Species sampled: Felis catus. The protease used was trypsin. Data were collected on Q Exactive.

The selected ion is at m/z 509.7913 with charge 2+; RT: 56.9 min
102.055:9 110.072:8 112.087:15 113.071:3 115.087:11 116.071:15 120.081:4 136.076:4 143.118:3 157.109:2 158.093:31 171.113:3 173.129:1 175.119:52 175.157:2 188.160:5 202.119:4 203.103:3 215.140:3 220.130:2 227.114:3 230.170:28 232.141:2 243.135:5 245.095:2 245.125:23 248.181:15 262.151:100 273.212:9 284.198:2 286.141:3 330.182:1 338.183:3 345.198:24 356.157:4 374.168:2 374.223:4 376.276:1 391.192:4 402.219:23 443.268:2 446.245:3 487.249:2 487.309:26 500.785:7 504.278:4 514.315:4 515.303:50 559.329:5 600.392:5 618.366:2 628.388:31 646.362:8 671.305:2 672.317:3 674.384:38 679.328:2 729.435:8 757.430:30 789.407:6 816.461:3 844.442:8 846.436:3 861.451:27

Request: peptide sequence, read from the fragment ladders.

Given a precursor m/z of 509.7913 and a charge of 2+, the neutral mass equals 1017.568 Da.

From a start of water plus a proton (19.018), the y ions read from the C-terminal end:
y1 175.119: +156.101 = R
y2 262.151: +87.032 = S
y3 391.192: +129.041 = E
y4 504.278: +113.086 = L/I
y6 674.384: +170.106 = possibly A + V, or G + L/I
MH+ - last y ion: 344.19 = D with the terminal +229.16

We read the b series from the N-terminus, starting from a proton (1.007):
b1 345.198: +344.191 = D with the terminal +229.16
b2 402.219: +57.021 = G
b3 515.303: +113.084 = L/I
b4 628.388: +113.085 = L/I
b5 757.430: +129.042 = E
From: last b ion; to: whole peptide (MH+ - H2O); difference: 243.13 = possibly R + S

This spectrum was matched to (tmt)-DGILESR, which has a computed mass of 1017.566 Da. The mass differences alone cannot distinguish L from I.

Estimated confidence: 99%
Peaks accounted for: imm E (102.06) | imm R-NH3 (112.09) | int GI-CO (143.12) | y1-H2O (157.11) | y1-NH3 (158.09) | int GI (171.11) | y1 (175.12) | int LE-CO (215.14) | whole tag (230.17) | int LE (243.14) | y2-NH3 (245.13) | y2 (262.15) | int GIL (284.20) | b1 (345.20) | y3-NH3 (374.17) | a2 (374.22) | y3 (391.19) | b2 (402.22) | y4-NH3 (487.25) | a3 (487.31) | precursor-H2O^2+ (500.79) | y4 (504.28) | b3 (515.30) | a4 (600.39) | b4 (628.39) | y6 (674.38) | a5 (729.44) | b5 (757.43)